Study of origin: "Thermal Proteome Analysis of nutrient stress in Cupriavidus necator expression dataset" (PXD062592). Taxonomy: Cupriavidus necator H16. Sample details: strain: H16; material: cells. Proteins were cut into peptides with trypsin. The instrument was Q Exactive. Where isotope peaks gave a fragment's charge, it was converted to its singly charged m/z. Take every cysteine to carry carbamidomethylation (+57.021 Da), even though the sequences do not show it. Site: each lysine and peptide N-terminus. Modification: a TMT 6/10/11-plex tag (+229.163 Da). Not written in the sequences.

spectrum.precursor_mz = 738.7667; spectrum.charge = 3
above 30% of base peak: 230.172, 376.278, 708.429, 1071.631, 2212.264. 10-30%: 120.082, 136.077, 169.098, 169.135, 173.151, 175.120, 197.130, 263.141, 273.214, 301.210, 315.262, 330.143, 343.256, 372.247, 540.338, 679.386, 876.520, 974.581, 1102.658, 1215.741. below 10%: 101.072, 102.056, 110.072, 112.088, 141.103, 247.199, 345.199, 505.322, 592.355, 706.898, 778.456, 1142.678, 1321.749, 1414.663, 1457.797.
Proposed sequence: AAPAPAPAPVAPPVVSSEK - very high, 99%
PTMs: only the fixed ones
Calculated monoisotopic mass: 2213.2825 Da
Explained intensity: 52%
Protein match: OmpA family protein (H16_A0788, Q0KDI6)
Protein positions: 75-93
Organism: Cupriavidus necator
Observed mass: 2213.278 Da
Order not fixed by the main ion series: P3-A4, P5-A6, P7-A8, P9-V10, P13-V14
Ions assigned: imm E (102.056) | cleaved tag (230.172) | a1+ (273.214) | b1+ (301.210) | b2+ (372.247) | y1+ (376.278) | y2+ (505.322) | b4+ (540.338) | y3+ (592.355) | y4+ (679.386) | b6+ (708.429) | y5+ (778.456) | b8+ (876.520) | y7+ (974.581) | y8+ (1071.631) | y9+ (1142.678)